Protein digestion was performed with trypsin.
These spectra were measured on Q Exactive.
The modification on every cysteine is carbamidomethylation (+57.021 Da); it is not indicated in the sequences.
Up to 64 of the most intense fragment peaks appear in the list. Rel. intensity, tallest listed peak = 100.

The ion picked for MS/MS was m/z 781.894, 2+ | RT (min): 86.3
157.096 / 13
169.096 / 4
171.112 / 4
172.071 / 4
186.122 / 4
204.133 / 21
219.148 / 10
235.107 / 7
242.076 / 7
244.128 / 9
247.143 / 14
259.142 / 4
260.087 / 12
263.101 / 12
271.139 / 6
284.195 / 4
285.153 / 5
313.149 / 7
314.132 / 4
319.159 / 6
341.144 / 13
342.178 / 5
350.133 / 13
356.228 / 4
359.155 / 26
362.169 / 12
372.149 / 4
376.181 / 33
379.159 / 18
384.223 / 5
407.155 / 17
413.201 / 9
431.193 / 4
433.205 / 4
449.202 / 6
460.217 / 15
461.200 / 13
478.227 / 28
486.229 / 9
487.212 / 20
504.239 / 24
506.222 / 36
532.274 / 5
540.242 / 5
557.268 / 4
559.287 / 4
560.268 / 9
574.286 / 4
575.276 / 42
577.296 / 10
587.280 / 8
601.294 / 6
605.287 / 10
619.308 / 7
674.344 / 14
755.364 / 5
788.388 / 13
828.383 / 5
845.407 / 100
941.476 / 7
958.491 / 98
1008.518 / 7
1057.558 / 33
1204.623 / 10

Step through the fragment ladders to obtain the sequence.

Since the precursor at m/z 781.894 has charge 2+, its neutral mass is 1561.773 Da.

y series, read from the C-terminus, starting from water plus a proton (19.018):
y2 204.133: +185.115 = a gap consistent with G + K
y3 319.159: +115.026 = D
y4 376.181: +57.022 = G
y5 504.239: +128.058 = Q
y6 575.276: +71.037 = A
y7 674.344: +99.068 = V
y8 788.388: +114.044 = N
y9 845.407: +57.019 = G
y10 958.491: +113.084 = L/I
y11 1057.558: +99.067 = V
y12 1204.623: +147.065 = F
Going from the last y ion to the whole peptide (MH+): 358.16 = a stretch that the mass alone does not identify

b series, read from the N-terminus, starting from a proton (1.007):
b 157.096: +156.089 = a gap consistent with R, or G + V
b 244.128: +87.032 = S
b 359.155: +115.027 = D
b 506.222: +147.067 = F
b 605.287: +99.065 = V

Partial sequence: [156.089 Da]SDFVLGNVAQGD[185.115 Da]. Leu and Ile weigh the same, so both are written L.

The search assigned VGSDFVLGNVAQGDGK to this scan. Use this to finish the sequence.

156.089 = VG (calculated 156.090)
185.115 = GK (calculated 185.116)
The peptide's calculated mass is 1561.774 Da.

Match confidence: confident
Assignments: 157.10 is b2+; 171.11 is internal-LG; 172.07 is internal-GN; 186.12 is y2-H2O+; 204.13 is y2+; 219.15 is internal-FV-CO; 235.11 is internal-DF-CO; 242.08 is internal-GSD-H2O; 244.13 is b3+; 247.14 is internal-FV; 260.09 is internal-GSD; 263.10 is internal-DF; 271.14 is internal-GNV; 285.15 is internal-LGN; 319.16 is y3+; 341.14 is b4-H2O+; 342.18 is internal-GNVA; 350.13 is internal-SDF; 359.16 is b4+; 362.17 is internal-DFV; 372.15 is internal-AQGD; 376.18 is y4+; 384.22 is internal-VLGN; 407.16 is internal-GSDF; 449.20 is internal-SDFV; 478.23 is a5+; 486.23 is y5-H2O+; 487.21 is y5-NH3+; 504.24 is y5+; 506.22 is b5+; 557.27 is y6-H2O+; 575.28 is y6+; 577.30 is a6+; 587.28 is b6-H2O+; 605.29 is b6+; 674.34 is y7+; 788.39 is y8+; 828.38 is y9-NH3+; 845.41 is y9+; 958.49 is y10+; 1057.56 is y11+; 1204.62 is y12+